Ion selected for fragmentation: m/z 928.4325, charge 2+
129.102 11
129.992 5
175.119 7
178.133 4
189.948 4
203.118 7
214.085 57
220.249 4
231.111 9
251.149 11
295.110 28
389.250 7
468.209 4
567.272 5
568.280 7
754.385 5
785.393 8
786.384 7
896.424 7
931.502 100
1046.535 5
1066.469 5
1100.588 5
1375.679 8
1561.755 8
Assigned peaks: y1-H2O (129.102) | b2-CH4SO (231.111) | b2 (295.110) | y3 (389.250) | y8 (931.502) | y9 (1046.535) | y12 (1375.679) | y14 (1561.755)
Peptide matches:
- FM(ox)ADTDLDPGC(pam)TLNKK: very weak
Observed mass: 1854.850 Da

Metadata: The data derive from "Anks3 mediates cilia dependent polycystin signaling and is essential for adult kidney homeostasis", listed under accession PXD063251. In terms of species, the sample is from Mus musculus. Sample conditions: strain: Pkd1 flox/flox; Pax8rtTA; TetOCre; material: primary kidney cell culture; extract: anti-Anks3 immunoprecipitate, 75 kDa gel band. Proteins were proteolysed with trypsin. Which instrument? Q Exactive Plus.